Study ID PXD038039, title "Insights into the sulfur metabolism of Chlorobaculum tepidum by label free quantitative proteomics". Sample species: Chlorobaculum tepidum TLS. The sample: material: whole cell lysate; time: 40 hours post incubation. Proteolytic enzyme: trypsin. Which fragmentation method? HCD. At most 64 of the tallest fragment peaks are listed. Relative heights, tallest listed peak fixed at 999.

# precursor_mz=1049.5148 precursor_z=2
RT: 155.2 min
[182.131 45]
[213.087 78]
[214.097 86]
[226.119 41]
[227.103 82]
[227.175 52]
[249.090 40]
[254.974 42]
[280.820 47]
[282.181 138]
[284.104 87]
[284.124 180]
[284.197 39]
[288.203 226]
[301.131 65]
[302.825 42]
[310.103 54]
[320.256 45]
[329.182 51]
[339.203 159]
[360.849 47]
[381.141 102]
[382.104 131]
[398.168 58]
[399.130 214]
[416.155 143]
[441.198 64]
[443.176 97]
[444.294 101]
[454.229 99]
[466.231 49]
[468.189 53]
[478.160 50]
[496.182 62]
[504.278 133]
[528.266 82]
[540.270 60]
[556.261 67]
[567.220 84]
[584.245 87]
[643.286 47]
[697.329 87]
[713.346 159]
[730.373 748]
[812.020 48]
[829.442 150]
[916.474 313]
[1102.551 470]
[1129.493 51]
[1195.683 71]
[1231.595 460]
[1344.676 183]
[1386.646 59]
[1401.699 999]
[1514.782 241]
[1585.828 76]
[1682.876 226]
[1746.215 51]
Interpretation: WNDPAIGIEWSVPESEIR - secure, 99%
Mods: none
Chemical formula: C95H140N24O30
Calculated monoisotopic mass: 2097.0167 Da
Error: -0.8 ppm
Share of listed intensity explained: 78%
Backbone bonds with an ion: 13 of 17
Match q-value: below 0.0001
Organism: Chlorobaculum tepidum
Order taken from the database: W1-N2, P13-E14, S15-E16, I17-R18
Annotation:
[182.131 45] <unknown>
[213.087 78] <internal DP>
[214.097 86] <unknown>
[226.119 41] <unknown>
[227.103 82] <internal PE>
[227.175 52] <unknown>
[249.090 40] <unknown>
[254.974 42] <unknown>
[280.820 47] <unknown>
[282.181 138] <internal PAI>
[284.104 87] <b(2)-NH3>
[284.124 180] <internal DPA>
[284.197 39] <internal IGI>
[288.203 226] <y(2)>
[301.131 65] <b(2)>
[302.825 42] <unknown>
[310.103 54] <unknown>
[320.256 45] <unknown>
[329.182 51] <unknown>
[339.203 159] <internal PAIG>
[360.849 47] <unknown>
[381.141 102] <unknown>
[382.104 131] <unknown>
[398.168 58] <internal NDPA>
[399.130 214] <b(3)-NH3>
[416.155 143] <b(3)>
[441.198 64] <unknown>
[443.176 97] <internal PESE>
[444.294 101] <unknown>
[454.229 99] <unknown>
[466.231 49] <unknown>
[468.189 53] <unknown>
[478.160 50] <unknown>
[496.182 62] <b(4)-NH3>
[504.278 133] <y(4)>
[528.266 82] <unknown>
[540.270 60] <unknown>
[556.261 67] <internal PESEI>
[567.220 84] <b(5)-NH3>
[584.245 87] <b(5)>
[643.286 47] <unknown>
[697.329 87] <b(6)>
[713.346 159] <y(6)-NH3>
[730.373 748] <y(6)>
[812.020 48] <unknown>
[829.442 150] <y(7)>
[916.474 313] <y(8)>
[1102.551 470] <y(9)>
[1129.493 51] <unknown>
[1195.683 71] <unknown>
[1231.595 460] <y(10)>
[1344.676 183] <y(11)>
[1386.646 59] <unknown>
[1401.699 999] <y(12)>
[1514.782 241] <y(13)>
[1585.828 76] <y(14)>
[1682.876 226] <y(15)>
[1746.215 51] <unknown>